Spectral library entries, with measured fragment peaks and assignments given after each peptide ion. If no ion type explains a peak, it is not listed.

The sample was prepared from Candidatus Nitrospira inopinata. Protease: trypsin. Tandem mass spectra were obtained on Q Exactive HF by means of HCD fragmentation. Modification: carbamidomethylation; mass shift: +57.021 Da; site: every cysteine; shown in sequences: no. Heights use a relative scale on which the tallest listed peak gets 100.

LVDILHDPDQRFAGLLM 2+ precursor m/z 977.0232
185.165	12	a2+
199.181	3	int(IL-CO)
201.124	10	int(DI-CO)
213.160	14	b2+
223.156	4	int(LH-CO)
227.176	4	int(IL)
229.119	5	int(DI)
251.151	8	int(LH)
253.094	25	int(HD)
263.143	6	y2+
328.187	77	b3+
342.203	8	int(DIL)
364.235	3	int(ILH)
366.178	12	int(LHD)
413.277	23	a4+
441.272	30	b4+
465.174	4	int(HDPD)
479.263	7	int(DILH)
526.362	5	a5+
554.356	7	b5+
663.421	7	a6+
691.415	12	b6+
700.345	14	y12++
756.885	3	y13++
760.897	4	b13++
789.409	12	b14++
806.443	29	b7+
813.427	3	y14++
845.951	15	b15++
870.942	5	y15++
902.495	8	b16++
918.493	6	y8-NH3+
935.515	53	y8+
968.514	3	prec-NH3++
1018.523	9	b9+
1050.544	3	y9+
1147.596	100	y10+
1245.594	2	y11-NH3+
1262.624	29	y11+
1399.683	33	y12+
1512.765	12	y13+
1740.881	3	y15+
Confidence: 0.99

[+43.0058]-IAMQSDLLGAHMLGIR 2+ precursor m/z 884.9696
129.103	33	a1+
157.098	43	b1+
158.093	5	y1-NH3+
175.090	9	int(AM-CO)
175.119	38	y1+
203.085	10	int(AM)
216.099	8	int(QS)
228.135	99	b2+
242.150	6	int(LGA)
260.107	22	int(MQ)
313.115	7	int(QSD-H2O)
331.125	12	int(QSD)
331.144	14	int(AMQ)
331.179	6	a3+
345.225	21	y3+
359.176	20	b3+
458.309	16	y4+
462.166	10	int(MQSD)
487.234	7	b4+
589.352	18	y5+
641.851	5	y12++
689.293	6	b6+
696.876	6	y13-H2O++
697.372	8	y13-NH3++
726.409	30	y6+
771.402	8	y14++
797.449	18	y7+
806.922	10	y15++
854.468	100	y8+
967.552	47	y9+
1080.637	28	y10+
1195.664	26	y11+
1282.698	56	y12+
1392.740	5	y13-H2O+
1393.732	13	y13-NH3+
1410.756	22	y13+
1541.787	9	y14+
Confidence: 0.90